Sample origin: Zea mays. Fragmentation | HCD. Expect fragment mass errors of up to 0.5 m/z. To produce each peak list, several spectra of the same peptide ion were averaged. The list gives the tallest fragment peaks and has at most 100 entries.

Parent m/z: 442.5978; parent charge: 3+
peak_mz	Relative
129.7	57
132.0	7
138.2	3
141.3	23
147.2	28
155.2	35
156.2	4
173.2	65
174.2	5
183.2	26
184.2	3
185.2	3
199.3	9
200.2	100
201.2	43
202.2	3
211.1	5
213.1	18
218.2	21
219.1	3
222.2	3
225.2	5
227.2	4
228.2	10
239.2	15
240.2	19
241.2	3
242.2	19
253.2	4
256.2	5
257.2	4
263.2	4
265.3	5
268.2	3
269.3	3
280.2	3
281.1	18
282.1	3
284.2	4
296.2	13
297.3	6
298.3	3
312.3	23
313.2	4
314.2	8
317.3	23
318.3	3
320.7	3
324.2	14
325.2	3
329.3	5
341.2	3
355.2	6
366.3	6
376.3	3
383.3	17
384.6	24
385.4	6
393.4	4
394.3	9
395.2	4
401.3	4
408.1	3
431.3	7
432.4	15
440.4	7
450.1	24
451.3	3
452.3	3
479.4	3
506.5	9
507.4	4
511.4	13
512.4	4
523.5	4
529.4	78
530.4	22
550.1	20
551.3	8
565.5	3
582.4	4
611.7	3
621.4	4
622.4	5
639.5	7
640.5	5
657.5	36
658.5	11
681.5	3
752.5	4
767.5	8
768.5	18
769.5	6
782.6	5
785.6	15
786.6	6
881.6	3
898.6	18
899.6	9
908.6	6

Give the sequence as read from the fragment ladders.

The precursor is at m/z 442.5978, its charge is 3+, and its neutral mass is 1324.772 Da.

From the C-terminus, the y series, with water plus one proton (19.018) as its origin:
y1 147.2: +128.2 = K/Q
y2 218.2: +71.0 = A
y3 317.3: +99.1 = V
y4 432.4: +115.1 = D
y5 529.4: +97.0 = P
y6 657.5: +128.1 = K/Q
y7 785.6: +128.1 = K/Q
y8 898.6: +113.0 = L/I
MH+ - last y ion: 427.2 = an open gap

Reading, N- to C-terminus: <427.2>L(K/Q)(K/Q)PDVA(K/Q) (unresolved stretches are given as masses). Mass does not tell L from I, so L stands for either.

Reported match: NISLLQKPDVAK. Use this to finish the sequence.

Gap 427.2 -> NISL (427.243)
Its calculated mass is 1324.771 Da, and the precursor gives 1324.772.

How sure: confident
Assigned peaks:
* 147.2 = y1
* 200.2 = a2 or y2-H2O
* 218.2 = y2
* 228.2 = b2
* 317.3 = y3
* 329.3 = y6²⁺
* 432.4 = y4
* 450.1 = y8²⁺
* 506.5 = y9²⁺
* 511.4 = y5-H2O
* 529.4 = y5
* 530.4 = y5 isotope
* 550.1 = y10²⁺
* 657.5 = y6
* 658.5 = y6 isotope
* 768.5 = y7-NH3
* 769.5 = y7-NH3 isotope
* 785.6 = y7
* 786.6 = y7 isotope
* 898.6 = y8
* 899.6 = y8 isotope